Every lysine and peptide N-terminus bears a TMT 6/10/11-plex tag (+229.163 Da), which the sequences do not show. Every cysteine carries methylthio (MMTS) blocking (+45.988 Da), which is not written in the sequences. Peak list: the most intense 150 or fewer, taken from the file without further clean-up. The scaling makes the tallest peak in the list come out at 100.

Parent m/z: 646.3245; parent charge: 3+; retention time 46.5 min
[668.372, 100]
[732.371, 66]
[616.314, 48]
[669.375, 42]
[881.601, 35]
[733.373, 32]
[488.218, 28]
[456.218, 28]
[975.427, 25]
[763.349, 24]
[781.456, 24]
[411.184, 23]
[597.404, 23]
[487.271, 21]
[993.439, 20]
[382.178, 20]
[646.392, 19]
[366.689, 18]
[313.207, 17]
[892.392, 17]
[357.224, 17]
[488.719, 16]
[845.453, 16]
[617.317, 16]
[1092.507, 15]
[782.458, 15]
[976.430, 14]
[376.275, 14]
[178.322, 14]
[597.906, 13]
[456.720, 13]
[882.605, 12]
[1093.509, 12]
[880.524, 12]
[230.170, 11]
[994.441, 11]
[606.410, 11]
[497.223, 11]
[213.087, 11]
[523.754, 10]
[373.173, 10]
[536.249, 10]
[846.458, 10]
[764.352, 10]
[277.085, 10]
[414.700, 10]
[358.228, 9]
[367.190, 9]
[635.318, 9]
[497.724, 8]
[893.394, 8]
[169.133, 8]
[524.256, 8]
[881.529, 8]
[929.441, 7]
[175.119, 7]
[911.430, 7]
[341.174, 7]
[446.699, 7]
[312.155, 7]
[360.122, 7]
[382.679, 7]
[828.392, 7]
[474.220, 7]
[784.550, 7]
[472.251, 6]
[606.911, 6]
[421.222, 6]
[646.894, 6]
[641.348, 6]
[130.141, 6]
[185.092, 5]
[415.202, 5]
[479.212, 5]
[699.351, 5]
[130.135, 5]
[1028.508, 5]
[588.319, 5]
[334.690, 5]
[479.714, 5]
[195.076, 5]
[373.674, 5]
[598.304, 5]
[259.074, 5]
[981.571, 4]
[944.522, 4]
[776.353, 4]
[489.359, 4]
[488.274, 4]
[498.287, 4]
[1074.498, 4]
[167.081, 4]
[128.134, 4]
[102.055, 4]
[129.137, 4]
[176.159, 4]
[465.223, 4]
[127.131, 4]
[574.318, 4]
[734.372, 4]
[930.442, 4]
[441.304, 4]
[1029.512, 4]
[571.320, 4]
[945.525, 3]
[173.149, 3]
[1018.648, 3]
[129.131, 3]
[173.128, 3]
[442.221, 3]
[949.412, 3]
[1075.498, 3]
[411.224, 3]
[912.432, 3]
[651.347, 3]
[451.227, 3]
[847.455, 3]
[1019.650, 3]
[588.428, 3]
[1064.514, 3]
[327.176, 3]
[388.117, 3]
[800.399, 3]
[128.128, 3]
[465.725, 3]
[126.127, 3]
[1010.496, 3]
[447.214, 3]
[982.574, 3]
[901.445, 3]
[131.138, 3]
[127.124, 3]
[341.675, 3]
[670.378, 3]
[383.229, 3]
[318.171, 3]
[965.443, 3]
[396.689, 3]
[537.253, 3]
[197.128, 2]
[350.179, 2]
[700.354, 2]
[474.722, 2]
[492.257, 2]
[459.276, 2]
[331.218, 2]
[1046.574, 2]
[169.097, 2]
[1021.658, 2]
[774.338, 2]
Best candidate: GAEEM[+15.9949]ETVIPVDVM[+15.9949]R (almost certain, 99%)
Mods: oxidation on M5 and oxidation on M14
Theoretical neutral mass: 1935.9485 Da
Share of listed intensity explained: 57%
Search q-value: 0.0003
Protein: Parkinson disease protein 7 homolog (Park7, Q99LX0)
Location: 13-27
Organism: Mus musculus
Neutral mass: 1935.952 Da
Order not shown by the fragments: G1-E3, V13-M14
Annotation: 175.119 y1, 421.222 y3, 536.249 y4, 635.318 y5, 732.371 y6, 366.689 y6^2+, 845.453 y7, 944.522 y8, 487.271 b3, 616.314 b4, 763.349 b5, 892.392 b6, 993.439 b7, 1092.507 b8, 357.224 y3-CH4SO, 472.251 y4-CH4SO, 571.320 y5-CH4SO, 668.372 y6-CH4SO, 334.690 y6-CH4SO^2+, 781.456 y7-CH4SO, 880.524 y8-CH4SO, 981.571 y9-CH4SO, 598.304 b4-H2O, 699.351 b5-CH4SO, 828.392 b6-CH4SO, 929.441 b7-CH4SO, 975.427 b7-H2O, 1028.508 b8-CH4SO, 1074.498 b8-H2O, 459.276 a3, 588.319 a4, 965.443 a7, 1064.514 a8, 312.155 int. PVD, 411.224 int. PVDV, 102.055 E immonium, 230.170 whole tag, 126.127 reporter, 127.124 reporter, 127.131 reporter, 128.128 reporter, 128.134 reporter, 129.131 reporter, 129.137 reporter, 130.135 reporter, 130.141 reporter, 131.138 reporter, 367.190 y6^2+ 13C, 488.274 b3 13C, 537.253 y4 13C, 617.317 b4 13C, 669.375 y6-CH4SO 13C, 670.378 y6-CH4SO 13C2, 700.354 b5-CH4SO 13C, 733.373 y6 13C, 734.372 y6 13C2, 764.352 b5 13C, 782.458 y7-CH4SO 13C, 846.458 y7 13C, 847.455 y7 13C2, 881.529 y8-CH4SO 13C, 893.394 b6 13C, 930.442 b7-CH4SO 13C, 945.525 y8 13C, 976.430 b7-H2O 13C, 982.574 y9-CH4SO 13C, 994.441 b7 13C, 1029.512 b8-CH4SO 13C, 1075.498 b8-H2O 13C, 1093.509 b8 13C

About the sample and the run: The sample derives from Mus musculus. The sample: strain: C57BL/6J; material: quadriceps muscle; extract: TiO2 phosphopeptide enrichment (acetyl-lysine flow-through); sex: female; mixed groups: young, aged, aged + Corylin, pooled reference. The peptides come from proteins digested with trypsin. Measured on Orbitrap Fusion Lumos.